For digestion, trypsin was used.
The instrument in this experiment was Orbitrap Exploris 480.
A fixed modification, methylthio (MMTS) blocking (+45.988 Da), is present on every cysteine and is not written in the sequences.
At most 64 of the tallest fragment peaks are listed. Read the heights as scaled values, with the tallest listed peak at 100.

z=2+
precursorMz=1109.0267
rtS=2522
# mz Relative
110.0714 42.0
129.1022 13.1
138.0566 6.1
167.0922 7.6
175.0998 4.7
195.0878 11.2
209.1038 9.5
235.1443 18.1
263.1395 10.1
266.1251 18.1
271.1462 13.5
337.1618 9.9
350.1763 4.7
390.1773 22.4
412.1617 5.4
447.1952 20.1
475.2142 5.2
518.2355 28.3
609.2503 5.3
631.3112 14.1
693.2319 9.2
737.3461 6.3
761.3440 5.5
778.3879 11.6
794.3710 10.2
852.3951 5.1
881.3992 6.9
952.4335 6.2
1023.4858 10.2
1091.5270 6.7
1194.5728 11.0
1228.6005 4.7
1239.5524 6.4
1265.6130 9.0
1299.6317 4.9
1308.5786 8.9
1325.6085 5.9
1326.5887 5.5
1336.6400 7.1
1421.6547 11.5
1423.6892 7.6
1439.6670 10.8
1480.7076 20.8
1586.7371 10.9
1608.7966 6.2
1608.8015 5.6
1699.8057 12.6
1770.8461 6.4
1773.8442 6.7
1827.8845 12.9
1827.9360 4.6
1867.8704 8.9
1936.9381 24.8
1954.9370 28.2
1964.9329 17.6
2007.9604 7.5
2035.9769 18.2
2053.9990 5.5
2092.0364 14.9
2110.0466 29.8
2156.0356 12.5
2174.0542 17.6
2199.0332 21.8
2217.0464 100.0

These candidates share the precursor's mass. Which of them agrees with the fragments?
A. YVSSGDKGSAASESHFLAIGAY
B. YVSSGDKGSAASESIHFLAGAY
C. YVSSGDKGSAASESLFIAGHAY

Choice C (YVSSGDKGSAASESLFIAGHAY). Matched b and y ions per candidate: 21 for A, 23 for B and 31 for C.

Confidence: 0.99
Peak assignments:
2217.0464: precursor+
110.0714: Imm-H
518.2355: y(5)+
1954.9370: y(20)+
1936.9381: y(20)-H2O+
390.1773: y(3)+
1480.7076: y(15)+
447.1952: y(4)+
2035.9769: b(21)+
235.1443: a(2)+
266.1251: AGH internal
1964.9329: b(20)+
631.3112: y(6)+
1827.8845: b(19)+
1699.8057: b(17)+
778.3879: y(7)+
1421.6547: b(15)-H2O+
195.0878: GH internal
1194.5728: y(11)+
1586.7371: b(16)+
1439.6670: b(15)+
794.3710: b(8)+
1023.4858: b(11)+
263.1395: b(2)+
337.1618: AGHA internal
209.1038: HA internal
1265.6130: y(12)+
1308.5786: b(14)-H2O+
1867.8704: y(19)+
1423.6892: y(14)+
167.0922: GH-CO internal
1336.6400: y(13)+
881.3992: b(9)+
1239.5524: b(13)+
1770.8461: b(18)+
737.3461: b(7)+
952.4335: b(10)+
1608.8015: y(16)+
1326.5887: b(14)+
2053.9990: y(21)+
609.2503: b(6)+
350.1763: b(3)+